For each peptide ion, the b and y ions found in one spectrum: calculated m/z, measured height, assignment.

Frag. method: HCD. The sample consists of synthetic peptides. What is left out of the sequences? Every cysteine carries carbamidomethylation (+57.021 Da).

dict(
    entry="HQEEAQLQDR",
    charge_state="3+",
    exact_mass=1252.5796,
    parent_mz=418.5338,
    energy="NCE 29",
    ms2=[
    (175.119, 354, "y1"),
    (262.609, 49, "b4²⁺"),
    (266.125, 272, "b2"),
    (266.148, 20, "y4²⁺"),
    (290.146, 147, "y2"),
    (298.127, 16, "b5²⁺"),
    (395.167, 229, "b3"),
    (418.204, 999, "y3"),
    (524.210, 514, "b4"),
    (531.289, 708, "y4"),
    (540.241, 60, "b9²⁺"),
    (595.247, 333, "b5"),
    (659.347, 126, "y5"),
    (723.306, 178, "b6"),
    (730.384, 22, "y6")
]
)

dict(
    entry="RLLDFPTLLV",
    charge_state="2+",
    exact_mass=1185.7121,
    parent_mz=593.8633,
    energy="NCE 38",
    ms2=[
    (118.086, 89, "y1"),
    (231.170, 343, "y2"),
    (270.192, 14, "b2"),
    (323.190, 14, "b5²⁺"),
    (371.716, 13, "b6²⁺"),
    (383.277, 54, "b3"),
    (422.240, 45, "b7²⁺"),
    (498.303, 999, "b4"),
    (645.372, 935, "b5"),
    (742.425, 21, "b6"),
    (843.472, 868, "b7"),
    (956.556, 622, "b8"),
    (1069.641, 54, "b9")
]
)

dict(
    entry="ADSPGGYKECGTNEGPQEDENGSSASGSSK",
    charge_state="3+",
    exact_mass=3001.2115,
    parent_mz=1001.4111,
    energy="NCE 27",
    ms2=[
    (147.113, 51, "y1"),
    (187.071, 138, "b2"),
    (234.145, 128, "y2"),
    (274.103, 108, "b3"),
    (321.177, 86, "y3"),
    (378.198, 244, "y4"),
    (428.178, 37, "b5"),
    (465.230, 385, "y5"),
    (485.199, 22, "b6"),
    (533.219, 24, "b10²⁺"),
    (536.267, 200, "y6"),
    (612.253, 19, "b12²⁺"),
    (623.299, 243, "y7"),
    (648.262, 93, "b7"),
    (669.275, 71, "b13²⁺"),
    (691.787, 18, "y14²⁺"),
    (710.332, 162, "y8"),
    (733.796, 74, "b14²⁺"),
    (740.313, 999, "y15²⁺"),
    (762.307, 96, "b15²⁺"),
    (767.353, 520, "y9"),
    (768.824, 623, "y16²⁺"),
    (776.357, 34, "b8"),
    (810.833, 65, "b16²⁺"),
    (833.345, 141, "y17²⁺"),
    (874.863, 57, "b17²⁺"),
    (881.396, 458, "y10"),
    (890.367, 120, "y18²⁺"),
    (939.384, 256, "b18²⁺"),
    (969.401, 23, "y20²⁺"),
    (996.897, 39, "b19²⁺"),
    (1010.439, 316, "y11"),
    (1049.417, 51, "y21²⁺"),
    (1061.419, 54, "b20²⁺"),
    (1065.431, 137, "b10"),
    (1113.938, 20, "y22²⁺"),
    (1118.440, 22, "b21²⁺"),
    (1122.452, 52, "b11"),
    (1125.465, 681, "y12"),
    (1177.985, 97, "y23²⁺"),
    (1223.500, 94, "b12"),
    (1233.983, 26, "b24²⁺"),
    (1254.508, 512, "y13"),
    (1259.517, 35, "y24²⁺"),
    (1288.028, 58, "y25²⁺"),
    (1316.539, 121, "y26²⁺"),
    (1337.543, 187, "b13"),
    (1365.065, 214, "y27²⁺"),
    (1382.567, 86, "y14"),
    (1408.581, 34, "y28²⁺"),
    (1466.585, 254, "b14"),
    (1479.619, 212, "y15"),
    (1523.607, 221, "b15"),
    (1536.641, 198, "y16")
]
)

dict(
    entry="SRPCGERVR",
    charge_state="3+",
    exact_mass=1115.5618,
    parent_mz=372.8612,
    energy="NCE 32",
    ms2=[
    (175.119, 527, "y1"),
    (215.648, 97, "y3²⁺"),
    (244.140, 202, "b2"),
    (251.116, 36, "b4²⁺"),
    (274.187, 122, "y2"),
    (280.169, 30, "y4²⁺"),
    (308.680, 110, "y5²⁺"),
    (388.695, 175, "y6²⁺"),
    (422.198, 153, "b7²⁺"),
    (437.222, 999, "y7²⁺"),
    (558.245, 103, "b5"),
    (687.288, 32, "b6")
]
)

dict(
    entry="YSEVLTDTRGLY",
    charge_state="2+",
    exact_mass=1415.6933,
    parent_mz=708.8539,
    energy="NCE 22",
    ms2=[
    (182.081, 300, "y1"),
    (251.103, 143, "b2"),
    (295.165, 13, "y2"),
    (352.187, 24, "y3"),
    (380.145, 356, "b3"),
    (479.214, 357, "b4"),
    (508.288, 39, "y4"),
    (533.264, 14, "b9²⁺"),
    (561.775, 172, "b10²⁺"),
    (583.806, 63, "y10²⁺"),
    (592.298, 199, "b5"),
    (609.336, 267, "y5"),
    (618.317, 356, "b11²⁺"),
    (627.322, 26, "y11²⁺"),
    (693.345, 54, "b6"),
    (724.362, 299, "y6"),
    (808.372, 39, "b7"),
    (825.410, 934, "y7"),
    (909.420, 13, "b8"),
    (938.494, 999, "y8"),
    (1037.563, 285, "y9"),
    (1065.521, 67, "b9"),
    (1122.543, 92, "b10"),
    (1166.605, 171, "y10"),
    (1235.627, 169, "b11"),
    (1253.637, 85, "y11")
]
)

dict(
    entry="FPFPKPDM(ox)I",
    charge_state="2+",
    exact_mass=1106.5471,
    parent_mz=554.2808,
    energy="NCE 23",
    ms2=[
    (132.102, 58, "y1"),
    (245.128, 550, "b2"),
    (279.137, 82, "y2"),
    (358.686, 25, "y6²⁺"),
    (392.197, 301, "b3"),
    (432.220, 366, "y7²⁺"),
    (480.747, 999, "y8²⁺"),
    (488.733, 241, "b8²⁺"),
    (491.217, 118, "y4"),
    (617.345, 45, "b5"),
    (619.312, 47, "y5"),
    (716.365, 918, "y6"),
    (829.424, 167, "b7"),
    (863.433, 563, "y7"),
    (960.486, 93, "y8"),
    (976.460, 62, "b8")
]
)

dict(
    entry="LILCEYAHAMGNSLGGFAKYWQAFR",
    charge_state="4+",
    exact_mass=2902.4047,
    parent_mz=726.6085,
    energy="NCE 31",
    ms2=[
    (175.119, 186, "y1"),
    (227.175, 528, "b2"),
    (340.259, 45, "b3"),
    (393.224, 27, "y3"),
    (499.764, 38, "y7²⁺"),
    (521.283, 67, "y4"),
    (535.283, 41, "y8²⁺"),
    (637.327, 71, "y10²⁺"),
    (665.838, 221, "y11²⁺"),
    (681.000, 95, "y18³⁺"),
    (704.679, 39, "y19³⁺"),
    (707.362, 100, "y5"),
    (722.380, 41, "y12²⁺"),
    (759.034, 68, "y20³⁺"),
    (802.048, 92, "y21³⁺"),
    (851.428, 140, "y15²⁺"),
    (855.391, 438, "y22³⁺"),
    (870.426, 195, "y6"),
    (893.086, 999, "y23³⁺"),
    (916.949, 146, "y16²⁺"),
    (930.781, 88, "y24³⁺"),
    (952.467, 188, "y17²⁺"),
    (998.521, 90, "y7"),
    (1020.997, 160, "y18²⁺"),
    (1056.515, 73, "y19²⁺"),
    (1202.570, 65, "b10"),
    (1330.669, 78, "y11")
]
)

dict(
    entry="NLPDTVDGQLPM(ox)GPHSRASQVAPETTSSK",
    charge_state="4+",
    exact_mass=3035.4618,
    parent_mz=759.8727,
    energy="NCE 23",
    ms2=[
    (147.113, 26, "y1"),
    (228.134, 226, "b2"),
    (234.145, 18, "y2"),
    (321.177, 15, "y3"),
    (325.187, 29, "b3"),
    (640.330, 18, "b6"),
    (661.990, 139, "y19³⁺"),
    (663.986, 15, "b19³⁺"),
    (699.685, 58, "y20³⁺"),
    (724.871, 31, "y14²⁺"),
    (749.368, 100, "y7"),
    (755.357, 52, "b7"),
    (761.378, 124, "y22³⁺"),
    (799.720, 225, "y23³⁺"),
    (820.405, 33, "y8"),
    (832.743, 105, "y24³⁺"),
    (841.926, 26, "y16²⁺"),
    (866.426, 145, "y25³⁺"),
    (870.437, 67, "y17²⁺"),
    (904.768, 122, "y26³⁺"),
    (906.105, 18, "b26³⁺"),
    (916.441, 112, "b17²⁺"),
    (919.473, 31, "y9"),
    (937.119, 999, "y27³⁺"),
    (992.481, 272, "y19²⁺"),
    (995.476, 20, "b19²⁺"),
    (1049.023, 46, "y20²⁺"),
    (1141.563, 58, "y22²⁺"),
    (1199.077, 34, "y23²⁺"),
    (1248.611, 20, "y24²⁺"),
    (1299.135, 16, "y25²⁺")
]
)